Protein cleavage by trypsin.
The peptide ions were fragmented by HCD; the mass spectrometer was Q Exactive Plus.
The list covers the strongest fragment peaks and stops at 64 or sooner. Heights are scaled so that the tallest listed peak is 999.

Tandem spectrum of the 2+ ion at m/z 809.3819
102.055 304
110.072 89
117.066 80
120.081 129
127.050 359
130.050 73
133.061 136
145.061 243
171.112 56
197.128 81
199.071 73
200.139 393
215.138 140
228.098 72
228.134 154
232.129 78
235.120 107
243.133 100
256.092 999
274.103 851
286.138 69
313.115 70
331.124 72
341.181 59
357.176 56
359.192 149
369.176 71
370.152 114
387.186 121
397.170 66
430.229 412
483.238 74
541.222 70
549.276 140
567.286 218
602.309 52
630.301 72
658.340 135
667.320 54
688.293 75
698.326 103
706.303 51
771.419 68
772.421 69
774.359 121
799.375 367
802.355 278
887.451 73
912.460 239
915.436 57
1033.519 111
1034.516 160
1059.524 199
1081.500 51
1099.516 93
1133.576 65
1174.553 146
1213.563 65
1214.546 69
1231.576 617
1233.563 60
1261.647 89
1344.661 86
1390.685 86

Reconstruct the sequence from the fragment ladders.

Given a precursor m/z of 809.3819 and a charge of 2+, the neutral mass equals 1616.749 Da.

Here is the y series, read from the C-terminus and starting from water plus a proton (19.018):
y1 133.061: +114.043 = N
y2 232.129: +99.068 = V
y4 430.229: +198.100 = a gap that could be P + T
y5 567.286: +137.057 = H
y6 698.326: +131.040 = M
y7 799.375: +101.049 = T
y8 912.460: +113.085 = L/I
y9 1059.524: +147.064 = F
y10 1174.553: +115.029 = D
y11 1231.576: +57.023 = G
y12 1344.661: +113.085 = L/I
What is left from the last y ion to MH+: 273.10 = a gap that could be C(+57.02) + L/I, or S + W

b ladder, read from the N-terminal end, beginning with a proton (1.007):
b2 145.061: +144.054 = a gap that could be G + S
b3 274.103: +129.042 = E
b4 387.186: +113.083 = L/I
b? 706.303: +319.117 = an open gap

These steps get as far as [144.054]ELGDFLTMH[198.100]VN, leaving the gaps open. L stands for leucine or isoleucine, which have the same mass.

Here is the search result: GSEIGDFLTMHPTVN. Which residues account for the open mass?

144.054 = GS (calculated 144.053)
198.100 = PT (calculated 198.100)
The whole peptide comes to 1616.750 Da, against 1616.749 measured.

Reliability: 99%
Peak assignments: E immonium = 102.055 | H immonium = 110.072 | a(2) = 117.066 | F immonium = 120.081 | b(2)-18 = 127.050 | y(1) = 133.061 | b(2) = 145.061 | internal-IG = 171.112 | internal-LT-18 = 197.128 | internal-LT = 215.138 | y(2) = 232.129 | internal-HP = 235.120 | internal-EI = 243.133 | b(3)-18 = 256.092 | b(3) = 274.103 | internal-IGD = 286.138 | a(4) = 359.192 | b(4)-18 = 369.176 | internal-TMH = 370.152 | b(4) = 387.186 | y(4) = 430.229 | internal-LTMH = 483.238 | b(6)-18 = 541.222 | y(5)-18 = 549.276 | y(5) = 567.286 | b(7)-18 = 688.293 | y(6) = 698.326 | b(7) = 706.303 | y(7) = 799.375 | y(8) = 912.460 | y(9) = 1059.524 | y(10) = 1174.553 | y(11)-18 = 1213.563 | y(11)-17 = 1214.546 | y(11) = 1231.576 | y(12) = 1344.661